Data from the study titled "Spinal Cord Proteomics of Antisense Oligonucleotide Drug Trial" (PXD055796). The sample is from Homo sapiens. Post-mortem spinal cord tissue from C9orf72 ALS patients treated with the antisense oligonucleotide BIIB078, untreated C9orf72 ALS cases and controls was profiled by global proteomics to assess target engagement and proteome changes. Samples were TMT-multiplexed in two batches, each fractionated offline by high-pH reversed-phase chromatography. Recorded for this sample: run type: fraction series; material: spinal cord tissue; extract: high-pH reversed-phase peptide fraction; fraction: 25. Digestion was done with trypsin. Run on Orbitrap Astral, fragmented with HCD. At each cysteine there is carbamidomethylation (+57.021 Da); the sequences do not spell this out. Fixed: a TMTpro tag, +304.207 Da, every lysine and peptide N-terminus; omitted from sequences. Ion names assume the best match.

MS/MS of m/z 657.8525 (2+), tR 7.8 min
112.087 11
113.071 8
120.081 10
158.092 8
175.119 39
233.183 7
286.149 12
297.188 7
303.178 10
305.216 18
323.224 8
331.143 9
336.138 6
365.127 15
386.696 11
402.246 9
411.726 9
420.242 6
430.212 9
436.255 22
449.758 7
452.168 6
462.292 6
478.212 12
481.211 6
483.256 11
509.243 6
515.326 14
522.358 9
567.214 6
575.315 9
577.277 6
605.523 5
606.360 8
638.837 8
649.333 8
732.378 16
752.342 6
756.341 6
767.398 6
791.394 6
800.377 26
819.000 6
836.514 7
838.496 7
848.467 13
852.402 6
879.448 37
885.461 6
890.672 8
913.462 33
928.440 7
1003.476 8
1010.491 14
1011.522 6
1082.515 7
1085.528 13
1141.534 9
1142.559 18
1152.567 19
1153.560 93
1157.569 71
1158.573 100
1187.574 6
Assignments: y1+ (175.119), y3+ (303.178), y4+ (402.246), y5+ (515.326), y7+ (732.378), y8+ (879.448), b1+ (436.255), b4+ (800.377), b5+ (913.462), y1-NH3+ (158.092), y3-NH3+ (286.149), a5+ (885.461), precursor-NH3++ (649.333), int(GCL) (331.143), int(FGC) (365.127), int(GCLV) (430.212), int(FGCL) (478.212), R-NH3 immonium (112.087), F immonium (120.081), whole tag (305.216)
Proposed peptides:
  MFGCLVAGR, probability 99%
Modifications: only the fixed ones | Molecular formula: C51[13C]7H96N14[15N]2O14S2 | Calculated mass: 1313.6909 Da | Mass error: -0.3 ppm | Cleavages seen: 6 of 8 | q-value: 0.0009 | From protein: Protein Hikeshi (HIKESHI, Q53FT3) | Position in protein: 1-9 | Species: Homo sapiens | Observed mass: 1313.690 Da